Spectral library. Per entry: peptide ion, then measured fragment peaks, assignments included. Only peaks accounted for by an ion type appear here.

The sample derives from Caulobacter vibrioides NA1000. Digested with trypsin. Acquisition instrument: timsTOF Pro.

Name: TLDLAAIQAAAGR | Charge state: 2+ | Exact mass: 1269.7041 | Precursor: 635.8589
215.140 <120> [b2]
286.155 <43> [y3-NH3]
303.177 <46> [y3]
330.161 <576> [b3]
443.246 <60> [b4]
445.256 <242> [y5]
496.277 <226> [b5-H2O]
514.287 <155> [b5]
556.283 <120> [y6-NH3]
567.313 <169> [b6-H2O]
573.310 <628> [y6]
585.324 <229> [b6]
669.367 <49> [y7-NH3]
686.395 <705> [y7]
698.406 <35> [b7]
740.410 <40> [y8-NH3]
757.431 <1000> [y8]
811.442 <54> [y9-NH3]
828.465 <937> [y9]
941.555 <366> [y10]
1056.571 <536> [y11]
Estimated probability: 0.99

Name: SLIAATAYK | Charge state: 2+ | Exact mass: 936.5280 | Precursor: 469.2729
277.157 <66> [y5++]
310.175 <145> [y2]
314.204 <102> [b3]
381.215 <128> [y3]
482.263 <250> [y4]
553.292 <315> [y5]
624.334 <1000> [y6]
737.418 <708> [y7]
Estimated probability: 0.99